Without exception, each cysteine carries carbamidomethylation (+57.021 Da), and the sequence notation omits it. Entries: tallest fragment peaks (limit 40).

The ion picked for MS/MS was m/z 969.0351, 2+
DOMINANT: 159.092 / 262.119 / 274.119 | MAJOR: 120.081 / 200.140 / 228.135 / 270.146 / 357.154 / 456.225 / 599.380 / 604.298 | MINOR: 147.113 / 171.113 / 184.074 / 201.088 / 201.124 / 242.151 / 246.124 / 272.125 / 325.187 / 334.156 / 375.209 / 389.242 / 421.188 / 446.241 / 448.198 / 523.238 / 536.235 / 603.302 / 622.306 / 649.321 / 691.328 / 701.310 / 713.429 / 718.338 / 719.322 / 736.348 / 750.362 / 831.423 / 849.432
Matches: {"GLAEALGQNLSAVNPILEK": "probable"}
Modified residues: none
Calculated mass: 1936.0629 Da
Mass error: -3.8 ppm
Share of listed intensity explained: 14%
Bonds covered: 6 of 18
Species: Neurospora crassa
Observed mass: 1936.056 Da
Peaks accounted for: 147.113 -> y1, 171.113 -> b2, 242.151 -> b3, 389.242 -> y3, 599.380 -> y5, 713.429 -> y6

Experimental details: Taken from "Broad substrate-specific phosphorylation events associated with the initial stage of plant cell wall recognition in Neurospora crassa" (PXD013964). The sample was obtained from Neurospora crassa. The sample: strain: FGSC 2489; genotype: wild type; medium: Vogel's salts, pre-grown on 2% sucrose; treatment: D-xylose; dose: 2 mM; time: 2 minute. The proteins underwent trypsin digestion. MS used: Q Exactive.